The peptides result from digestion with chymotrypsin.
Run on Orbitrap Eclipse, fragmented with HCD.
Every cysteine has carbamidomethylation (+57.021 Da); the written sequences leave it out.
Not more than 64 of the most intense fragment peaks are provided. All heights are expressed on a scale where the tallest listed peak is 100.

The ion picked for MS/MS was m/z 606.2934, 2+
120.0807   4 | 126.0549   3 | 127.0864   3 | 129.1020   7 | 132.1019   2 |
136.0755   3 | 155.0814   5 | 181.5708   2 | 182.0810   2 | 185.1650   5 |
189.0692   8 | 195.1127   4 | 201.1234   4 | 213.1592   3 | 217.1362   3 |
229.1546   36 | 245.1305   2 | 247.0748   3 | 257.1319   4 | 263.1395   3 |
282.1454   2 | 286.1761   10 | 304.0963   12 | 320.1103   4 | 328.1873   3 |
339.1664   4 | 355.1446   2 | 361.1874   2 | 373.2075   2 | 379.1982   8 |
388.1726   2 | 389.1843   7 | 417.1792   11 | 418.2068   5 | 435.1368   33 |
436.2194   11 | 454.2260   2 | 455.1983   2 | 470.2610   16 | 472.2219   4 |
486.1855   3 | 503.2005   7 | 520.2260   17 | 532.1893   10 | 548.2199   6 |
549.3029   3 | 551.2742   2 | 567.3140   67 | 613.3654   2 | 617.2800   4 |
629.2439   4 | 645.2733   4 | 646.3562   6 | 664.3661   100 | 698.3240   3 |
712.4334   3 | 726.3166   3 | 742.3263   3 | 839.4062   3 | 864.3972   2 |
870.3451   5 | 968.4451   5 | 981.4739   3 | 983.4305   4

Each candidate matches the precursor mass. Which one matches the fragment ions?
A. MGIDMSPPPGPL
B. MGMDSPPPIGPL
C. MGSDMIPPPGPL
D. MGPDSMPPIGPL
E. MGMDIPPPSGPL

E, peptide MGMDIPPPSGPL. The b and y ions that match come to 8 for A, 7 for B, 5 for C, 5 for D and 14 for E.

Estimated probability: 0.99
Ion assignments: 127.0864 int. GP-CO, 132.1019 y1, 155.0814 int. GP, 189.0692 b2, 195.1127 int. PP, 229.1546 y2, 247.0748 int. MD, 282.1454 int. PPS, 286.1761 y3, 304.0963 int. GMD, 320.1103 b3, 339.1664 int. PPSG, 373.2075 y4, 379.1982 int. PPPS, 417.1792 int. GMDI, 435.1368 b4, 436.2194 int. PPPSG, 470.2610 y5, 520.2260 a5, 548.2199 b5, 549.3029 y6-H2O, 567.3140 y6, 617.2800 a6, 645.2733 b6, 646.3562 y7-H2O, 664.3661 y7, 742.3263 b7, 983.4305 b10